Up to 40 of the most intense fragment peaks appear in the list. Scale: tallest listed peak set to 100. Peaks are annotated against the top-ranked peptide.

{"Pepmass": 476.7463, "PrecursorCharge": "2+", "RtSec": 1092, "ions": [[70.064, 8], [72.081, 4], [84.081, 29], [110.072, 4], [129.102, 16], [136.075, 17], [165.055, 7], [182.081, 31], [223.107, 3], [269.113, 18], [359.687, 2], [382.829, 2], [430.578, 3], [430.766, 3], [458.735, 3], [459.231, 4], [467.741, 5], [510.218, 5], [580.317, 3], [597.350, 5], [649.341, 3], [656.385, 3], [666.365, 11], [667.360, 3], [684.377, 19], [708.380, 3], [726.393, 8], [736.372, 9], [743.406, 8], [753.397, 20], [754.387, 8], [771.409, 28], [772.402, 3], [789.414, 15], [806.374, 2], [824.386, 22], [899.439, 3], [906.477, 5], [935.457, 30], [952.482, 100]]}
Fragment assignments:
182.08  y1
269.11  y2
510.22  y5
824.39  y8
597.35  b6
684.38  b7
771.41  b8
806.37  y8-18
580.32  b6-17
666.37  b7-18
753.40  b8-18
754.39  b8-17
656.39  a7
467.74  p-18^2
952.48  p
70.06  imm(P)
84.08  imm(K-17)
136.08  imm(Y)
Candidate: KGRTPGSSY
Posterior probability: 0.99
Modifications: none
Elemental formula: C40H65N13O14
Mass error: +0.7 ppm
Explained intensity: 70%
Cleavages seen: 5 of 8
From protein: E3 ubiquitin-protein ligase RNF25 (RNF25, Q96BH1)
Organism: Homo sapiens
Order not fixed by the main ion series: G2-T4, P5-G6

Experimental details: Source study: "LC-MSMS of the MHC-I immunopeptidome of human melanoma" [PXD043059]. Sampled organism(s): Homo sapiens. Sample conditions: extract: MHC class I immunoprecipitated peptides. A protease was not used on the sample before the peptides were measured. MS/MS acquired on orbitrap.